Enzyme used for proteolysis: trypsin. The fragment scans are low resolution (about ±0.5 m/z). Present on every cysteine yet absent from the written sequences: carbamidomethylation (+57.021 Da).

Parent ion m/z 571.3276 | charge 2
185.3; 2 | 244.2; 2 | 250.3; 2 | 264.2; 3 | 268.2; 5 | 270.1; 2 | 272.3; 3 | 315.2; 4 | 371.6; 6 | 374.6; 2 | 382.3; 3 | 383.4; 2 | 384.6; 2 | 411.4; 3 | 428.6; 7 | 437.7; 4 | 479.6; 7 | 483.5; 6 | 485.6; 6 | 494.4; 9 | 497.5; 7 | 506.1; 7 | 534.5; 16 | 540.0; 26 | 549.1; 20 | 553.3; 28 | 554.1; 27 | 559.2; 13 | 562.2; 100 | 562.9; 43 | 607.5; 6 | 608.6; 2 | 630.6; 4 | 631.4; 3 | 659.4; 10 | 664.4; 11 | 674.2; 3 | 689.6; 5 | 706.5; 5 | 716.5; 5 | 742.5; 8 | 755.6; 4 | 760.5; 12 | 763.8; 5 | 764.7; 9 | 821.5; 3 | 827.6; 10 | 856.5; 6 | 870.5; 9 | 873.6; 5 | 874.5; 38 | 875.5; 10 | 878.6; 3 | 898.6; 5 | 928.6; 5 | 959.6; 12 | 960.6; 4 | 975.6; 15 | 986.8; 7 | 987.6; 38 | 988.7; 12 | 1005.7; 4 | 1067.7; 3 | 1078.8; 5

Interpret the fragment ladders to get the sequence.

With m/z 571.3276 and charge 2+, the precursor has a neutral mass of 1140.641 Da.

Here is the y series, read from the C-terminus and starting from water plus a proton (19.018):
y 268.2: +249.2 = a gap (residues unknown)
y 382.3: +114.1 = N
y 483.5: +101.2 = T
y 630.6: +147.1 = F
y 878.6: +248.0 = perhaps F + T, or M(+15.99) + T (order unknown)
y 975.6: +97.0 = P
Last y -> MH+ (whole peptide): 166.0 = a gap (residues unknown)

b ladder as read from the N-terminus, with a proton (1.007) as the base:
b 264.2: +263.2 = a gap (residues unknown)
b 411.4: +147.2 = F
b 659.4: +248.0 = perhaps F + T, or M(+15.99) + T (order unknown)
b 760.5: +101.1 = T
b 874.5: +114.0 = N
b 987.6: +113.1 = L/I
MH+ minus water minus the last b ion: 136.0 = a gap (residues unknown)

Given the precursor mass, the b ion at 411.4 and the y ion at 630.6 break bonds that are 100.7 apart: T

What the steps support is [gap 166.0]PFTFTNL[gap 136.0]; they leave the rest open. Each L may be isoleucine.

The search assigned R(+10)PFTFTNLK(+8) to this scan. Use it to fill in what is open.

166.0 = R(+10) (calculated 166.109)
136.0 = K(+8) (calculated 136.109)
The whole peptide comes to 1140.641 Da, against 1140.641 measured.

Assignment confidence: high, 99%
Explained peaks:
parent-H2O^2	562.2
b7	874.5
b8	987.6
y8	975.6
b6	760.5
a8	959.6
b8 isotope	988.7
b7 isotope	875.5
b5	659.4
b4-H2O	494.4
b6-H2O	742.5
b7-H2O	856.5
y4	483.5
y2	268.2
y5	630.6
b3	411.4
y7	878.6
y3	382.3
b2	264.2
y2-H2O	250.3